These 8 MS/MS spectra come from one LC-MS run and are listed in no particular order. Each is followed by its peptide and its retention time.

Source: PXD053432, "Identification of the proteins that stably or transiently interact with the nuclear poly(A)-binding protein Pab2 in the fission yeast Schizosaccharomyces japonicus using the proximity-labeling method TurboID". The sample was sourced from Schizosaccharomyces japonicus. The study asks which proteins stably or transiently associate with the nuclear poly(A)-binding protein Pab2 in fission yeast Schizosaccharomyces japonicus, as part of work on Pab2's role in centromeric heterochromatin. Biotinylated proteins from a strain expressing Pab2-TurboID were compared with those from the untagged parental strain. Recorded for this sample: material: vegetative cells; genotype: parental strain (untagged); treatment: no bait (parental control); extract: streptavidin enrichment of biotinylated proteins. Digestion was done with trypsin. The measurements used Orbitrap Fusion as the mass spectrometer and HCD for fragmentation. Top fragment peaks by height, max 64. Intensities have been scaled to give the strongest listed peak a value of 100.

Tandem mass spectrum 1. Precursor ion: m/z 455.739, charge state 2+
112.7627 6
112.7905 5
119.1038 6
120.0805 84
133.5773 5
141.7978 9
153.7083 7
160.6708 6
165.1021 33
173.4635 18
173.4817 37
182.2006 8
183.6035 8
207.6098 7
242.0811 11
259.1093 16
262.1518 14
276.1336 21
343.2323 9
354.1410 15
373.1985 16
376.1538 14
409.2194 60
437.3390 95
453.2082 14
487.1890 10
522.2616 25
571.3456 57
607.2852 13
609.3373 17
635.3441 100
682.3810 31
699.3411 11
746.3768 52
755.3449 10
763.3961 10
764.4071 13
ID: FQIDM[Oxidation]IK, 95%
Fragment ions:
112.7627 6 ?
112.7905 5 ?
119.1038 6 ?
120.0805 84 imm(F)
133.5773 5 ?
141.7978 9 ?
153.7083 7 ?
160.6708 6 ?
165.1021 33 ?
173.4635 18 ?
173.4817 37 ?
182.2006 8 ?
183.6035 8 ?
207.6098 7 ?
242.0811 11 ?
259.1093 16 b2-NH3
262.1518 14 ?
276.1336 21 b2
343.2323 9 y3-CH4SO
354.1410 15 ?
373.1985 16 y6-H2O²⁺
376.1538 14 internal IDM[Oxidation]
409.2194 60 ?
437.3390 95 ?
453.2082 14 ?
487.1890 10 ?
522.2616 25 y4
571.3456 57 y5-CH4SO
607.2852 13 ?
609.3373 17 ?
635.3441 100 y5
682.3810 31 ?
699.3411 11 ?
746.3768 52 y6-NH3
755.3449 10 ?
763.3961 10 y6
764.4071 13 ?
Recorded at 34.9 min

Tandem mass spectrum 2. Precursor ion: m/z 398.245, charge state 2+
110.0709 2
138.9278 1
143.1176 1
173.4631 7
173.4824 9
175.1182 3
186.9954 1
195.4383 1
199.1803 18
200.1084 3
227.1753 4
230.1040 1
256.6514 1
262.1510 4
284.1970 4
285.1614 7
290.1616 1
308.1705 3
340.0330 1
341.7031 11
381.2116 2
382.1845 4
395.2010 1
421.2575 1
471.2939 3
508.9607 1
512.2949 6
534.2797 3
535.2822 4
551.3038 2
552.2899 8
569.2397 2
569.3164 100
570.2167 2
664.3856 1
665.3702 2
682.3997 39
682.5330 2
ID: ILGIHSR, 98%
Fragment ions:
110.0709 2 imm(H)
138.9278 1 ?
143.1176 1 ?
173.4631 7 ?
173.4824 9 ?
175.1182 3 y1
186.9954 1 ?
195.4383 1 ?
199.1803 18 a2
200.1084 3 ?
227.1753 4 b2
230.1040 1 ?
256.6514 1 y4²⁺
262.1510 4 y2
284.1970 4 b3
285.1614 7 y5²⁺
290.1616 1 ?
308.1705 3 internal GIH
340.0330 1 ?
341.7031 11 y6²⁺
381.2116 2 ?
382.1845 4 y3-NH3
395.2010 1 internal GIHS
421.2575 1 internal LGIH
471.2939 3 ?
508.9607 1 ?
512.2949 6 y4
534.2797 3 ?
535.2822 4 ?
551.3038 2 y5-H2O
552.2899 8 y5-NH3
569.2397 2 ?
569.3164 100 y5
570.2167 2 ?
664.3856 1 y6-H2O
665.3702 2 y6-NH3
682.3997 39 y6
682.5330 2 ?
Recorded at 21.5 min

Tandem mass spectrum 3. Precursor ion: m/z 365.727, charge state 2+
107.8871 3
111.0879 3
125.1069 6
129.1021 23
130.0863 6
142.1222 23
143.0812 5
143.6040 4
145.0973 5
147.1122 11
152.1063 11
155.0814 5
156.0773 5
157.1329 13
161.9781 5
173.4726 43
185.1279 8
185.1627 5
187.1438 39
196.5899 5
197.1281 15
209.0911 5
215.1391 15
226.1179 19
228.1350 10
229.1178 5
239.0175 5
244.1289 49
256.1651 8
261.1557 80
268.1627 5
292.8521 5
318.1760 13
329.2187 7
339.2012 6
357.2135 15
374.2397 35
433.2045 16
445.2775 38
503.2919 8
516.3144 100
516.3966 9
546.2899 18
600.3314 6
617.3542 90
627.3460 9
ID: LTAAINK, 99%
Fragment ions:
107.8871 3 ?
111.0879 3 ?
125.1069 6 ?
129.1021 23 y1-H2O
130.0863 6 y1-NH3
142.1222 23 ?
143.0812 5 internal AA
143.6040 4 ?
145.0973 5 ?
147.1122 11 y1
152.1063 11 ?
155.0814 5 ?
156.0773 5 ?
157.1329 13 internal AI-CO
161.9781 5 ?
173.4726 43 ?
185.1279 8 internal AI
185.1627 5 ?
187.1438 39 a2
196.5899 5 ?
197.1281 15 b2-H2O
209.0911 5 ?
215.1391 15 b2
226.1179 19 ?
228.1350 10 internal IN
229.1178 5 ?
239.0175 5 ?
244.1289 49 y2-NH3
256.1651 8 internal AAI
261.1557 80 y2
268.1627 5 b3-H2O
292.8521 5 ?
318.1760 13 ?
329.2187 7 a4
339.2012 6 b4-H2O
357.2135 15 b4
374.2397 35 y3
433.2045 16 ?
445.2775 38 y4
503.2919 8 ?
516.3144 100 y5
516.3966 9 ?
546.2899 18 ?
600.3314 6 y6-NH3
617.3542 90 ?
627.3460 9 ?
Recorded at 15.6 min

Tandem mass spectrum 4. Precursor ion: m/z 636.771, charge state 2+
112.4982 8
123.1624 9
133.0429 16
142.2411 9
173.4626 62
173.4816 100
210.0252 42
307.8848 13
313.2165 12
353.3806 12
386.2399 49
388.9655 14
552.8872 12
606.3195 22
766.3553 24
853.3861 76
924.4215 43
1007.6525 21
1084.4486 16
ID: STC[Carbamidomethyl]ASC[Carbamidomethyl]GYPAAK, 99%
Fragment ions:
112.4982 8 ?
123.1624 9 ?
133.0429 16 imm(C(cam))
142.2411 9 ?
173.4626 62 ?
173.4816 100 ?
210.0252 42 ?
307.8848 13 ?
313.2165 12 ?
353.3806 12 ?
386.2399 49 y4
388.9655 14 ?
552.8872 12 ?
606.3195 22 y6
766.3553 24 y7
853.3861 76 y8
924.4215 43 y9
1007.6525 21 ?
1084.4486 16 y10
Recorded at 14.9 min

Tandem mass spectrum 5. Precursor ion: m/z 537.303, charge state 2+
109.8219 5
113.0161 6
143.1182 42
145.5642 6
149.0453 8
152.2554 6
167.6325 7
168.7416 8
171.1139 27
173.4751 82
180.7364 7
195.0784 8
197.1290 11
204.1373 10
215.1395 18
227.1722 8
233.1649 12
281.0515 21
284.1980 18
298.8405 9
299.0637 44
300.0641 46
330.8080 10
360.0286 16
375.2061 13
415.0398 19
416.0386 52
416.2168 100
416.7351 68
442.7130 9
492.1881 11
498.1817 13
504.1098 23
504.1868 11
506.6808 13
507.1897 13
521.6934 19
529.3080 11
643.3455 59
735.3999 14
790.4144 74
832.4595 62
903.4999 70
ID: AVLFNIPDGK, 99%
Fragment ions:
109.8219 5 ?
113.0161 6 ?
143.1182 42 a2
145.5642 6 ?
149.0453 8 ?
152.2554 6 ?
167.6325 7 ?
168.7416 8 ?
171.1139 27 b2
173.4751 82 ?
180.7364 7 ?
195.0784 8 ?
197.1290 11 ?
204.1373 10 y2
215.1395 18 ?
227.1722 8 ?
233.1649 12 ?
281.0515 21 ?
284.1980 18 b3
298.8405 9 ?
299.0637 44 ?
300.0641 46 ?
330.8080 10 ?
360.0286 16 ?
375.2061 13 internal LFN
415.0398 19 ?
416.0386 52 ?
416.2168 100 y4
416.7351 68 ?
442.7130 9 ?
492.1881 11 ?
498.1817 13 ?
504.1098 23 ?
504.1868 11 ?
506.6808 13 ?
507.1897 13 ?
521.6934 19 ?
529.3080 11 ?
643.3455 59 y6
735.3999 14 ?
790.4144 74 y7
832.4595 62 ?
903.4999 70 y8
Recorded at 44.1 min

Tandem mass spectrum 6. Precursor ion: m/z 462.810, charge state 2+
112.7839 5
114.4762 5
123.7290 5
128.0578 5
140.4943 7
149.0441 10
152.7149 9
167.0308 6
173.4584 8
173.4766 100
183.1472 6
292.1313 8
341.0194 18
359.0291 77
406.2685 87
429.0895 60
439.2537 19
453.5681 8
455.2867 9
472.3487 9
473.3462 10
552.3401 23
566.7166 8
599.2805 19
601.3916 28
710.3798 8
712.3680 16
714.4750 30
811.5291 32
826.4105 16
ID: LPLEVILK, 98%
Fragment ions:
112.7839 5 ?
114.4762 5 ?
123.7290 5 ?
128.0578 5 ?
140.4943 7 ?
149.0441 10 ?
152.7149 9 ?
167.0308 6 ?
173.4584 8 ?
173.4766 100 ?
183.1472 6 a2
292.1313 8 ?
341.0194 18 ?
359.0291 77 ?
406.2685 87 y7²⁺
429.0895 60 ?
439.2537 19 internal PLEV
453.5681 8 ?
455.2867 9 internal LEVI
472.3487 9 y4
473.3462 10 ?
552.3401 23 b5
566.7166 8 ?
599.2805 19 ?
601.3916 28 y5
710.3798 8 ?
712.3680 16 ?
714.4750 30 y6
811.5291 32 y7
826.4105 16 ?
Recorded at 48.3 min

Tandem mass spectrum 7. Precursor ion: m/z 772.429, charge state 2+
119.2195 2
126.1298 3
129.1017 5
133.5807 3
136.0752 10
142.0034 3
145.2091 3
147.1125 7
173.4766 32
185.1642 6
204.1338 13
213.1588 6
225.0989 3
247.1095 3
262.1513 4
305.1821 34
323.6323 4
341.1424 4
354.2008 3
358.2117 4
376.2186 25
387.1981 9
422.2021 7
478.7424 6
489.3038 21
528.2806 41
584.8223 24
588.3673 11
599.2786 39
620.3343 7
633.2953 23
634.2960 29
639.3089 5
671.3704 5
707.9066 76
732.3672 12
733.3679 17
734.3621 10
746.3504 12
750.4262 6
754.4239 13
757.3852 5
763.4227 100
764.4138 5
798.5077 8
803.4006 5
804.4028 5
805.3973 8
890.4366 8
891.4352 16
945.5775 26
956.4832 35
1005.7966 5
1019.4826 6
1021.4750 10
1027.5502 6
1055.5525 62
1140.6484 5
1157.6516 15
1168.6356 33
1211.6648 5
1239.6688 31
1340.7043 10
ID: ETRPDFPIVLATGK, 99%
Fragment ions:
119.2195 2 ?
126.1298 3 ?
129.1017 5 y1-H2O
133.5807 3 ?
136.0752 10 ?
142.0034 3 ?
145.2091 3 ?
147.1125 7 y1
173.4766 32 ?
185.1642 6 internal IV-CO
204.1338 13 y2
213.1588 6 internal IV
225.0989 3 ?
247.1095 3 ?
262.1513 4 ?
305.1821 34 y3
323.6323 4 ?
341.1424 4 ?
354.2008 3 ?
358.2117 4 y4-H2O
376.2186 25 y4
387.1981 9 b3
422.2021 7 b7²⁺
478.7424 6 b8²⁺
489.3038 21 y5
528.2806 41 b9²⁺
584.8223 24 b10²⁺
588.3673 11 y6
599.2786 39 b5
620.3343 7 b11²⁺
633.2953 23 ?
634.2960 29 ?
639.3089 5 ?
671.3704 5 ?
707.9066 76 y13²⁺
732.3672 12 ?
733.3679 17 ?
734.3621 10 ?
746.3504 12 b6
750.4262 6 ?
754.4239 13 ?
757.3852 5 ?
763.4227 100 precursor-H2O²⁺
764.4138 5 ?
798.5077 8 y8
803.4006 5 ?
804.4028 5 ?
805.3973 8 ?
890.4366 8 ?
891.4352 16 ?
945.5775 26 y9
956.4832 35 b8
1005.7966 5 ?
1019.4826 6 ?
1021.4750 10 ?
1027.5502 6 a9
1055.5525 62 b9
1140.6484 5 ?
1157.6516 15 y11
1168.6356 33 b10
1211.6648 5 ?
1239.6688 31 b11
1340.7043 10 ?
Recorded at 43.3 min

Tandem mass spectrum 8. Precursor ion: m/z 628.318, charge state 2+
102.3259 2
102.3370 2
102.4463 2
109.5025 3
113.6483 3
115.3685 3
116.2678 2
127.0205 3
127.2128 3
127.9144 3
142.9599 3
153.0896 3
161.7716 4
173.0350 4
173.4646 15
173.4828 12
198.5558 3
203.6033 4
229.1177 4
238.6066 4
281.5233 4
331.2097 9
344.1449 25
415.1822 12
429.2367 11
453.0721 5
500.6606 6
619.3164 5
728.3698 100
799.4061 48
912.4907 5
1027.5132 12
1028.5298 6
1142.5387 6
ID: LDDIAPNADGVR, 99%
Fragment ions:
102.3259 2 ?
102.3370 2 ?
102.4463 2 ?
109.5025 3 ?
113.6483 3 ?
115.3685 3 ?
116.2678 2 ?
127.0205 3 ?
127.2128 3 ?
127.9144 3 ?
142.9599 3 ?
153.0896 3 ?
161.7716 4 ?
173.0350 4 ?
173.4646 15 ?
173.4828 12 ?
198.5558 3 ?
203.6033 4 ?
229.1177 4 b2
238.6066 4 ?
281.5233 4 ?
331.2097 9 y3
344.1449 25 b3
415.1822 12 internal DDIA
429.2367 11 ?
453.0721 5 ?
500.6606 6 ?
619.3164 5 precursor-H2O²⁺
728.3698 100 y7
799.4061 48 y8
912.4907 5 y9
1027.5132 12 y10
1028.5298 6 ?
1142.5387 6 y11
Recorded at 27.9 min